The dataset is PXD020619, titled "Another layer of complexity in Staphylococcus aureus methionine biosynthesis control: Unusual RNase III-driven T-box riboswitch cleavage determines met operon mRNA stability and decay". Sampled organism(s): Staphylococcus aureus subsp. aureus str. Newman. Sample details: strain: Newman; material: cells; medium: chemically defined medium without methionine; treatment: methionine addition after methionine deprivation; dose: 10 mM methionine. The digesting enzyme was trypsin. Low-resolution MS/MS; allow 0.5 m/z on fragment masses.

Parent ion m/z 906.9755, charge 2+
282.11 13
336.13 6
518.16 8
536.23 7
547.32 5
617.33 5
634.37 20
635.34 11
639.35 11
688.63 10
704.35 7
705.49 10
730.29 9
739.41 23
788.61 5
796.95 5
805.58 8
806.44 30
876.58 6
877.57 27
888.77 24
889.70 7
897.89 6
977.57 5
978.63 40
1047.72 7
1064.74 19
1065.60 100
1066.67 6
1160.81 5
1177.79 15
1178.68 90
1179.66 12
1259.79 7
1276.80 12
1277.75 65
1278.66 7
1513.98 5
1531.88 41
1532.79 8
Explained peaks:
m/z 282.11: y2
m/z 547.32: y4
m/z 634.37: y5
m/z 705.49: y6
m/z 806.44: y7
m/z 877.57: y8
m/z 978.63: y9
m/z 1065.60: y10
m/z 1178.68: y11
m/z 1277.75: y12
m/z 639.35: y12^2
m/z 739.41: y14^2
m/z 796.95: y15^2
m/z 336.13: b3
m/z 536.23: b5
m/z 635.34: b6
m/z 1179.66: b12
m/z 1531.88: b15
m/z 1047.72: y10-H2O
m/z 1160.81: y11-H2O
m/z 1259.79: y12-H2O
m/z 518.16: b5-H2O
m/z 730.29: b7-H2O or y14-H2O^2
m/z 1066.67: y10 13C
m/z 1278.66: y12 13C
m/z 1532.79: b15 13C
Ranked matches:
  YGDTVVLSTATASK(+8.01)EPR(+10.01) (99%)
Chemical formula: C65[13C]12H127N15[15N]6O28; Calculated monoisotopic mass: 1811.9384 Da; Precursor error: -1.1 ppm; Matched intensity: 81%; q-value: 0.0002; Protein match: Polyribonucleotide nucleotidyltransferase (pnp, A6QGH3); Species: Staphylococcus aureus; Neutral mass: 1811.936 Da; Order not fixed by the main ion series: Y1-G2, T4-V5, K14-E15, P16-R17